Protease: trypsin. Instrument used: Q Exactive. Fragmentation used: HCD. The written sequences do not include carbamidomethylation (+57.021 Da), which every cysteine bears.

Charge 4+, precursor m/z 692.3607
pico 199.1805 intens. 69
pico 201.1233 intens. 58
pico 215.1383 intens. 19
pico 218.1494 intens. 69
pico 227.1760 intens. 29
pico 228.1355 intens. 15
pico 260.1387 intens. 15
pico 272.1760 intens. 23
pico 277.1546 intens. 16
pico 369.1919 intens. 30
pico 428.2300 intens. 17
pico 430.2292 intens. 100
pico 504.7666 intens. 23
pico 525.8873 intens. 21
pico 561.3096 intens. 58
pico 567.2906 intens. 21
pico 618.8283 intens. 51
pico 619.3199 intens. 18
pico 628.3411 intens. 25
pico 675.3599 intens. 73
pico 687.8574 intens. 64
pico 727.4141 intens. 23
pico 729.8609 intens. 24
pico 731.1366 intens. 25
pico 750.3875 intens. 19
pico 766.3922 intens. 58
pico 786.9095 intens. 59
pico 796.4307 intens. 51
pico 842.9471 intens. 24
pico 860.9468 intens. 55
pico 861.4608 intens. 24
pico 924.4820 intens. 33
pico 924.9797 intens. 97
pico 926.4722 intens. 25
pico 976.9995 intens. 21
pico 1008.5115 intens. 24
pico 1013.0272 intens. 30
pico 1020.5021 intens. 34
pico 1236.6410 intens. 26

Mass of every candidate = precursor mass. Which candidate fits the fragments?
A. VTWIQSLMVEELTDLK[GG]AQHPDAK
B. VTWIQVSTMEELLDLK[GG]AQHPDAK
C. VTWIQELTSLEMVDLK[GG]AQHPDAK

Which one? B, VTWIQVSTMEELLDLK[GG]AQHPDAK.

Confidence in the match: very high
Ion assignments: 199.1805: int(LL-28), 201.1233: b2, 218.1494: y2, 227.1760: int(LL), 228.1355: int(QV), 369.1919: b3-18, 428.2300: int(WIQ), 430.2292: y4, 504.7666: y8(2+), 561.3096: y9(2+), 567.2906: y5, 618.8283: y10(2+), 628.3411: b5, 675.3599: y11(2+), 687.8574: parent-18(4+), 727.4141: b6, 766.3922: y7, 796.4307: y13(2+), 860.9468: y14(2+), 926.4722: y15(2+), 976.9995: y16(2+), 1008.5115: y8, 1020.5021: y17(2+), 1236.6410: y10